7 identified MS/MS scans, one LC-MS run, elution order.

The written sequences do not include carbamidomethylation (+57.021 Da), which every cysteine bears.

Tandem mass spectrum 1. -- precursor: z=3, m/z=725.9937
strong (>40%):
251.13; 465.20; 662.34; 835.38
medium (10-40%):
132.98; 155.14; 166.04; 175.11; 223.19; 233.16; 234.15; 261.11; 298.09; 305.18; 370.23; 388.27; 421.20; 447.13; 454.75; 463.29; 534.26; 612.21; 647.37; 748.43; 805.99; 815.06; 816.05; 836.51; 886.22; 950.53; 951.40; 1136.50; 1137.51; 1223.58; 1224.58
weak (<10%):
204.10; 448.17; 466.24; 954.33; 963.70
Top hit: LHHCPGNHSWDSTISGSQR, confident, 99%
Intensity explained: 53%
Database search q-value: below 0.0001
Order not shown by the fragments: L1-H2, P5-H8, G16-Q18
Fragment matches: y1 = 175.11 | a2 = 223.19 | b2-H2O = 233.16 | b2 = 251.13 | b3-H2O = 370.23 | b3 = 388.27 | y4 = 447.13 | y5 = 534.26 | y11^2 = 612.21 | y6 = 647.37 | y7 = 748.43 | y15-H2O^2 = 805.99 | y15^2 = 815.06 | y8 = 835.38 | y8 isotope = 836.51 | y9 = 950.53 | y9 isotope = 951.40 | y17^2 = 963.70 | y10 = 1136.50 | y10 isotope = 1137.51 | y11 = 1223.58 | y11 isotope = 1224.58

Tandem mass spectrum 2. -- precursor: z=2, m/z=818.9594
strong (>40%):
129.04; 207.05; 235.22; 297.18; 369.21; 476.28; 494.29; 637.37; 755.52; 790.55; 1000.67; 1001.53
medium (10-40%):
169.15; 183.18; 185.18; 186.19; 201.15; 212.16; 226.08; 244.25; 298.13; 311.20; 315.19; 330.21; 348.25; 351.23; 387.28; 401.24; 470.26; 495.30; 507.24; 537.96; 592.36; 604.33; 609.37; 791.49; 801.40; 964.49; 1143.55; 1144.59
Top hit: EVSALHPLPAQPHLK, fairly confident, 90%
Intensity explained: 39%
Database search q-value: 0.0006
Order not shown by the fragments: E1-A4, L5-H6, P7-L8, P9-Q11, P12-K15
Fragment matches: a2 = 201.15 | b4-H2O = 369.21 | b4 = 387.28 | y4-H2O = 476.28 | y4 = 494.29 | y4 isotope = 495.30 | y5-H2O = 604.33 | b6 = 637.37 | y7 = 790.55 | y9 = 1000.67 | y9 isotope = 1001.53 | b11 = 1143.55 | b11 isotope = 1144.59

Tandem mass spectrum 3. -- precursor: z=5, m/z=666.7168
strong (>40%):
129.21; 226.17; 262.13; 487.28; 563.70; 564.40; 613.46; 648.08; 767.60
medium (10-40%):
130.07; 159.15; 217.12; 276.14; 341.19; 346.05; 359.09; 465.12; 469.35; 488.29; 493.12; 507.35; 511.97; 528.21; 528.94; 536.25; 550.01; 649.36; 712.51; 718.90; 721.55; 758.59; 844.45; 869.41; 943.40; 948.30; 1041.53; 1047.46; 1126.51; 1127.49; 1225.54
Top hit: LGHCHTYWAVSEELLPNSGHGPDGEVPKDK, fairly confident, 90%
Intensity explained: 55%
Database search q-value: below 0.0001
Order not shown by the fragments: L1-Y7, S11-E12, E13-L14, N17-H20, P22-V26, P27-K28, D29-K30
Fragment matches: y1-H2O = 129.21 | imm(W) = 159.15 | y2 = 262.13 | y4-H2O = 469.35 | y4 = 487.28 | y4 isotope = 488.29 | y9^2 = 493.12 | y15^3 = 511.97 | b8^2 = 528.21 | y16^3 = 550.01 | b9^2 = 563.70 | b10^2 = 613.46 | y14^2 = 718.90 | b12^2 = 721.55 | y15-H2O^2 = 758.59 | y15^2 = 767.60 | b7 = 869.41 | y10 = 1041.53 | b9 = 1126.51 | b9 isotope = 1127.49 | b10 = 1225.54

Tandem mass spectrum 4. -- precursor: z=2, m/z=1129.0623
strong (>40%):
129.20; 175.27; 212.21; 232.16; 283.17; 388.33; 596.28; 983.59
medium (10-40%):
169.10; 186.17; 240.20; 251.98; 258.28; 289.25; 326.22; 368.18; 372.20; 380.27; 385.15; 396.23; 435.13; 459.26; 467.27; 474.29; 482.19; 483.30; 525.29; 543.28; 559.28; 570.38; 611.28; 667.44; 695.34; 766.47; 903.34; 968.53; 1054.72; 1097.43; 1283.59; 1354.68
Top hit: EKNPNAFECIAPANIEAVAAK, fairly confident, 90%
Intensity explained: 30%
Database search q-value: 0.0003
Order not shown by the fragments: E1-K2, P4-I10, P12-E16, A19-K21
Fragment matches: y1-H2O = 129.20 | b2-H2O = 240.20 | b2 = 258.28 | y3 = 289.25 | b3 = 372.20 | y4 = 388.33 | y5 = 459.26 | y6-H2O = 570.38 | y10 = 983.59 | y11 = 1054.72 | b12-NH3 = 1354.68

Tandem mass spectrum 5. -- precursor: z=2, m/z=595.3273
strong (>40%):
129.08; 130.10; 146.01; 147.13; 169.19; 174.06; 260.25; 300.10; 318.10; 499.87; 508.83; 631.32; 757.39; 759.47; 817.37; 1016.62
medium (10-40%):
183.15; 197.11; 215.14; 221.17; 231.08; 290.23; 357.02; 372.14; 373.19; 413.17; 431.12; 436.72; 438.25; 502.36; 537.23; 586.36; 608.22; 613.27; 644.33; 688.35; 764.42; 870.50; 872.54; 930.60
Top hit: (ac)-MGSLKEELLK, confident, 99%
Intensity explained: 63%
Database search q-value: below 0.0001
Order not shown by the fragments: none
Fragment matches: y1-H2O = 129.08 | a1 = 146.01 | y1 = 147.13 | b1 = 174.06 | b2 = 231.08 | y2 = 260.25 | a3 = 290.23 | b3-H2O = 300.10 | b3 = 318.10 | b4-H2O = 413.17 | b4 = 431.12 | y7^2 = 436.72 | y4 = 502.36 | y9^2 = 508.83 | parent-H2O^2 = 586.36 | y5 = 631.32 | b6 = 688.35 | y6 = 759.47 | b7 = 817.37 | y7 = 872.54 | b8 = 930.60 | y9 = 1016.62

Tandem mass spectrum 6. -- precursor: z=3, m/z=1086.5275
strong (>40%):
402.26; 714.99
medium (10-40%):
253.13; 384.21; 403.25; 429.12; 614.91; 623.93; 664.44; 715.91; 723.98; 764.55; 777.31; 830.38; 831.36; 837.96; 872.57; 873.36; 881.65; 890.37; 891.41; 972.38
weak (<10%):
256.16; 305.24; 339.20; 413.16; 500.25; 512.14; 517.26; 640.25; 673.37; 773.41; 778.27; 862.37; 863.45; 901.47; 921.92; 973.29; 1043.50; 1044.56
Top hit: DHCVQHLPDGSVTVESVLLQAAAPSEDPGTK, confident, 99%
Intensity explained: 83%
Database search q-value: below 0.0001
Order not shown by the fragments: D1-H2, P8-S11, V17-Q20, P24-E26, G29-K31
Fragment matches: b2 = 253.13 | y3 = 305.24 | y4-H2O = 384.21 | y4 = 402.26 | y4 isotope = 403.25 | b3 = 413.16 | y5-NH3 = 500.25 | b4 = 512.14 | y5 = 517.26 | b11^2 = 623.93 | b5 = 640.25 | b12^2 = 673.37 | b13-H2O^2 = 714.99 | b13^2 = 723.98 | b14^2 = 773.41 | b6 = 777.31 | b6 isotope = 778.27 | y8 = 830.38 | y8 isotope = 831.36 | b15^2 = 837.96 | a7 = 862.37 | b16-H2O^2 = 872.57 | b16^2 = 881.65 | b7 = 890.37 | b7 isotope = 891.41 | y9 = 901.47 | b17-H2O^2 = 921.92 | y10 = 972.38 | y10 isotope = 973.29 | y11 = 1043.50 | y11 isotope = 1044.56

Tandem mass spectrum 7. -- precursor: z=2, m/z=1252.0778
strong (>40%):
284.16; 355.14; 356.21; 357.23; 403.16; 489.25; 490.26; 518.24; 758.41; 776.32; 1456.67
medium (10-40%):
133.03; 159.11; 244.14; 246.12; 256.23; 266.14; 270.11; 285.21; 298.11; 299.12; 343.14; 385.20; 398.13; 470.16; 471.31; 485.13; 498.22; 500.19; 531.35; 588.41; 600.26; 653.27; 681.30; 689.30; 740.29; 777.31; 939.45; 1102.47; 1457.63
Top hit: SLCHYDDSVLLGSWLQETDHK, fairly confident, 90%
Intensity explained: 27%
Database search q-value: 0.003
Order not shown by the fragments: S1-H4, Y5-D6, D7-E17, T18-D19, H20-K21
Fragment matches: imm(W) = 159.11 | y2-H2O = 266.14 | y2 = 284.16 | b3-H2O = 343.14 | a4 = 470.16 | b4 = 498.22 | y4 = 500.19 | b6-H2O = 758.41 | b6 = 776.32 | b6 isotope = 777.31

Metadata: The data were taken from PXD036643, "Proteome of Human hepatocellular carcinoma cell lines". The sample material stems from Homo sapiens. Recorded for this sample: run type: fraction series; strain: HCCLM3; material: cultured cells; health: hepatocellular carcinoma; medium: DMEM with 10% fetal bovine serum; extract: whole-cell lysate tryptic peptides, high-pH reversed-phase fractionated; fraction: 4. The proteins had been digested by trypsin. Run on Q Exactive HF, fragmented with HCD. Fragment masses are of low resolution, good to about 0.5 m/z.